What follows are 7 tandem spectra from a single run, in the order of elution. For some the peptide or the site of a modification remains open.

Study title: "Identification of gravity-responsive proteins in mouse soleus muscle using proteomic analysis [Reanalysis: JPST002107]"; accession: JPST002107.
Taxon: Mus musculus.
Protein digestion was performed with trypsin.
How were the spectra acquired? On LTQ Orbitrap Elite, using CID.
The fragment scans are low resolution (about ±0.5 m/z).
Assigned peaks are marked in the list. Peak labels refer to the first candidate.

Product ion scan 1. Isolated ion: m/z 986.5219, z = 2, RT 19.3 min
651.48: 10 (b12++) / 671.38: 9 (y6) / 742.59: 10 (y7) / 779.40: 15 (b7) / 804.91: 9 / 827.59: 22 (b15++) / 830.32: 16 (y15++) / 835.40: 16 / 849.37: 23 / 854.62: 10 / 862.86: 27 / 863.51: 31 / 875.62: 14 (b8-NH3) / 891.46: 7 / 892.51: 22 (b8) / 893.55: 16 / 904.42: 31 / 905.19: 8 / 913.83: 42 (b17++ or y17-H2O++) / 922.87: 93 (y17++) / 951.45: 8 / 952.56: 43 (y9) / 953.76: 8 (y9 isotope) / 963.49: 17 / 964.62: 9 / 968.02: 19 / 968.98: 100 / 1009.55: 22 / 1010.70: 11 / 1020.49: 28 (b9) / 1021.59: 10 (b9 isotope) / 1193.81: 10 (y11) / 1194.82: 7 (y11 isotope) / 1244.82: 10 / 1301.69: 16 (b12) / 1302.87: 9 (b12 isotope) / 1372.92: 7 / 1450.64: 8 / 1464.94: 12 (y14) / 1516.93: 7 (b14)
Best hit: KGQH[Carbamidomethyl]AAEIQPLAQSHATK - 40% / KGQHAAE[Carbamidomethyl]IQPLAQSHATK - 25%
The doubt is over which residue is modified.

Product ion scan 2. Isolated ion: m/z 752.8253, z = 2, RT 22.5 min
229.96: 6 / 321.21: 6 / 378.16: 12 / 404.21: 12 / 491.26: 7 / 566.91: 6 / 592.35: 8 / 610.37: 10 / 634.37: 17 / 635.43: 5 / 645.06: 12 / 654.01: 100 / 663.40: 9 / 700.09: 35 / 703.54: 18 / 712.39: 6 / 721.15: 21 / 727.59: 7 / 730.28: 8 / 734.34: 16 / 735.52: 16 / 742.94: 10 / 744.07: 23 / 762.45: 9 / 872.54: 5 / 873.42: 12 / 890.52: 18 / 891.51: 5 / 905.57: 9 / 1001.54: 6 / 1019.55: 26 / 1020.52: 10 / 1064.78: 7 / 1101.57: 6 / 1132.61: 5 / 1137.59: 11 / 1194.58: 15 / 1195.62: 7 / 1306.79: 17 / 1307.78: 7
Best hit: no confident match

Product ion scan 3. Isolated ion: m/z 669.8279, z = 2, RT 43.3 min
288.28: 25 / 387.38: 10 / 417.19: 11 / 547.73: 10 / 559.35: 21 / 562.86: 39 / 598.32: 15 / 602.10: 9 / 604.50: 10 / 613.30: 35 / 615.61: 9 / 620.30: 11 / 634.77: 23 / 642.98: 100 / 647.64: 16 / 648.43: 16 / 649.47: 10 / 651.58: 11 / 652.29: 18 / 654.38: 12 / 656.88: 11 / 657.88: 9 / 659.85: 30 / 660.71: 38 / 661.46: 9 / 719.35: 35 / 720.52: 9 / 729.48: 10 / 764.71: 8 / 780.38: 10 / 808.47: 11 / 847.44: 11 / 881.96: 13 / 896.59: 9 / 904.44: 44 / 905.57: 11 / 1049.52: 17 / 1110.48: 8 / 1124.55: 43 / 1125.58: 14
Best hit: no peptide assigned

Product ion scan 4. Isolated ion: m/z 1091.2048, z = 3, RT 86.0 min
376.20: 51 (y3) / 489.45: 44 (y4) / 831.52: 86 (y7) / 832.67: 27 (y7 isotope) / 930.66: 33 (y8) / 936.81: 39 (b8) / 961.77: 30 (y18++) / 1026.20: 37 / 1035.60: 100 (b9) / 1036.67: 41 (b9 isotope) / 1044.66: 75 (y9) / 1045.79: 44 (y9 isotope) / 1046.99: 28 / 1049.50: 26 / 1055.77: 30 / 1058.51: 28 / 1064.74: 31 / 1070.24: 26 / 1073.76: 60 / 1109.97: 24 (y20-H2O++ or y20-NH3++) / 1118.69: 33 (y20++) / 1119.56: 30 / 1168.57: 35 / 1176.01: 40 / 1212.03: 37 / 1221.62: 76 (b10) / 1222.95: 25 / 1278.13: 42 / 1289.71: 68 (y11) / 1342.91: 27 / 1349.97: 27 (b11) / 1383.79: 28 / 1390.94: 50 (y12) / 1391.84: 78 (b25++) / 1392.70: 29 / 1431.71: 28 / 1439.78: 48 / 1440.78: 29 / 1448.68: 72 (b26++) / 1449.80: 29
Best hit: LNDHFPLVVWQTGSGTQTNMNVNEVISNR via the M+1 peak - 45% / LNDHFPLVVWQTGSGTQ[Deamidated]TNMNVNEVISNR - 25% / LNDHFPLVVWQ[Deamidated]TGSGTQTNMNVNEVISNR - 10%

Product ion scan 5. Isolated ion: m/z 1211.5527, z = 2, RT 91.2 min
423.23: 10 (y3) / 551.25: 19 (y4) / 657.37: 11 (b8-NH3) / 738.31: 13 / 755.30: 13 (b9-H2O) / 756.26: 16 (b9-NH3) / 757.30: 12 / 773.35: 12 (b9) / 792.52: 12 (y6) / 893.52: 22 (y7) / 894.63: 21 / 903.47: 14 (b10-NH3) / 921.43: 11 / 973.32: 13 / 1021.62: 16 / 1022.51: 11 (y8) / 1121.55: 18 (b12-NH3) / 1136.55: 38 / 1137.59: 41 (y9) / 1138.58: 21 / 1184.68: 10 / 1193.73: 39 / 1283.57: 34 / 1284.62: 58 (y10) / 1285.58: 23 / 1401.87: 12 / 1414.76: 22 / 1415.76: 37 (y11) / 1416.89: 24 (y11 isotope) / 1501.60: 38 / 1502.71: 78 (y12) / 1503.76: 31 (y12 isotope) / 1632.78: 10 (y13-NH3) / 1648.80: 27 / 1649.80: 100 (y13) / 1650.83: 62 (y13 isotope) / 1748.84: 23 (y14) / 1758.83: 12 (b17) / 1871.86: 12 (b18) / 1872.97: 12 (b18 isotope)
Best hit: AGAEGSSNVFSMFDQ[Deamidated]TQIQEFK - 80% / AGAEGSSNVFSMFDQTQ[Deamidated]IQEFK - 10%
The doubt is over which residue is modified.

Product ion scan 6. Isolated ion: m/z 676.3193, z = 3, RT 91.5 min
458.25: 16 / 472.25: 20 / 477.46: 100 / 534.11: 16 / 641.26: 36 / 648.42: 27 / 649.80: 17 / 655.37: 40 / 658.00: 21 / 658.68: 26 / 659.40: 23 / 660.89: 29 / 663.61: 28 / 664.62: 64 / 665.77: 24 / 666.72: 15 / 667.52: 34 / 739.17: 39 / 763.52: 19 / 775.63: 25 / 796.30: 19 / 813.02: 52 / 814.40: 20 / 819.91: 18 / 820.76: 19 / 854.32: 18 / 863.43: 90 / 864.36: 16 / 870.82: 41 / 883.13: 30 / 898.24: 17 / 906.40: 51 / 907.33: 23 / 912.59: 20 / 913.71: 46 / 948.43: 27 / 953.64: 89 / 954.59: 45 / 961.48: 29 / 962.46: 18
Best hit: no confident match

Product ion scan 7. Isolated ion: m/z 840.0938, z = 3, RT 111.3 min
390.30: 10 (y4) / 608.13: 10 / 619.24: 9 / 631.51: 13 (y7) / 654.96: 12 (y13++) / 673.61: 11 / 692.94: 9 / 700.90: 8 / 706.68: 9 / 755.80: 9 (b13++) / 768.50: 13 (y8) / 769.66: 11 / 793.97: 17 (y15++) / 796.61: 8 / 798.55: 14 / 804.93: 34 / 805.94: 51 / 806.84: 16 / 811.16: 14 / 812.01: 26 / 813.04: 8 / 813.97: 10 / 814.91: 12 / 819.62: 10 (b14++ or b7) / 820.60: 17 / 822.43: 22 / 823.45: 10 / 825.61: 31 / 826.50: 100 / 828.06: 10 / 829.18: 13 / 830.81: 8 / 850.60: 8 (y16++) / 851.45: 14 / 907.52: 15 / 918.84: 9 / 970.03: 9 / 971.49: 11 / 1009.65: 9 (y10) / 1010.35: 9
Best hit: [Carbamyl]-SGENFKLLYDLADQLHAAVGASR - 30%